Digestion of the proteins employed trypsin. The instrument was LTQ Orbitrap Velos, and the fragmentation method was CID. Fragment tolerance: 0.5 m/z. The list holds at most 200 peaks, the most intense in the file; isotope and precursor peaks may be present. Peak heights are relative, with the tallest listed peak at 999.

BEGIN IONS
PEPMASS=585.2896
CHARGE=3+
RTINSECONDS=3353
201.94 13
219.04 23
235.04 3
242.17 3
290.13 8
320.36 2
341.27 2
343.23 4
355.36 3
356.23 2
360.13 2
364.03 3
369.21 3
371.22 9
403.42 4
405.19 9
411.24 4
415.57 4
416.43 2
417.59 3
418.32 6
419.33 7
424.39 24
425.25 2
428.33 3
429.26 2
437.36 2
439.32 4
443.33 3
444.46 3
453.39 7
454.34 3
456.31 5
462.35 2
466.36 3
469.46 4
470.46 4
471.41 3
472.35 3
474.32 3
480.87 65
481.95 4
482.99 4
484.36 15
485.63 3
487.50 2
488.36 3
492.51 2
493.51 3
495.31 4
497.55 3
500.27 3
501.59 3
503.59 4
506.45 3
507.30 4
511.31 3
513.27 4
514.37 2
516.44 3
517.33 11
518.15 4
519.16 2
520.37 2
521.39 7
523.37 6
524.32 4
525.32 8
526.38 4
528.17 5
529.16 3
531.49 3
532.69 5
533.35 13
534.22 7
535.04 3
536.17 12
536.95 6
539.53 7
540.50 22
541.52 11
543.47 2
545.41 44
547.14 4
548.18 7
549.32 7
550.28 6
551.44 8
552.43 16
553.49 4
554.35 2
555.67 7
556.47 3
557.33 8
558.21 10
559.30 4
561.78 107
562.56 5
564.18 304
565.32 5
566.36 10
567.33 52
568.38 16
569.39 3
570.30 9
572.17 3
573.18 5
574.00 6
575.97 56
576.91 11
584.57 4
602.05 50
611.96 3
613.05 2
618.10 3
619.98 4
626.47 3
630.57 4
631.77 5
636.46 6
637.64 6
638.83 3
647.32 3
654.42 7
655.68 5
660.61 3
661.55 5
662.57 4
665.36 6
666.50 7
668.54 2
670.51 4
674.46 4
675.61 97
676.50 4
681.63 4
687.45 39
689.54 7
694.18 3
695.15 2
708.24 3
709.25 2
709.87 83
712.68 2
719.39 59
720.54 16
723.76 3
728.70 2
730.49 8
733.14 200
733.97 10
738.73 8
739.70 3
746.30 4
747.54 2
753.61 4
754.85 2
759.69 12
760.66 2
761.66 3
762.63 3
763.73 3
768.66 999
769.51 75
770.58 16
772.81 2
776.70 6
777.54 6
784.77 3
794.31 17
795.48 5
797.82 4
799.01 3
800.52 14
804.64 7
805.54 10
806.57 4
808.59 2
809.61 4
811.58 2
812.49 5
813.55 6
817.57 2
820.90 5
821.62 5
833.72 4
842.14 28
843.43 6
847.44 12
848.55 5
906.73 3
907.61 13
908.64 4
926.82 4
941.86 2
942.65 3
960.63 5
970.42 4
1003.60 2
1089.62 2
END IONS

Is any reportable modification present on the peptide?
Yes - oxidation on M2.

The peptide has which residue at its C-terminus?
Arginine [R].

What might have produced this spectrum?
#1 AM[Oxidation]ADFLEIKGENPFR: 0.99

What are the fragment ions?
719.39 → y6
424.39 → y7^2
480.87 → y8^2
545.41 → y9^2
602.05 → y10^2
675.61 → y11^2
733.14 → y12^2
768.66 → y13^2
842.14 → y14^2
561.78 → y14^3
219.04 → b2
720.54 → y6 isotope

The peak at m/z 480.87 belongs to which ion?
The ion at m/z 480.87 is y8^2, corresponding to the last 8 residues (IKGENPFR), charge 2+.

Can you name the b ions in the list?
b2.

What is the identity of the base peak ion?
m/z 768.66 is due to y13^2, that is, the last 13 residues (ADFLEIKGENPFR), charge 2+.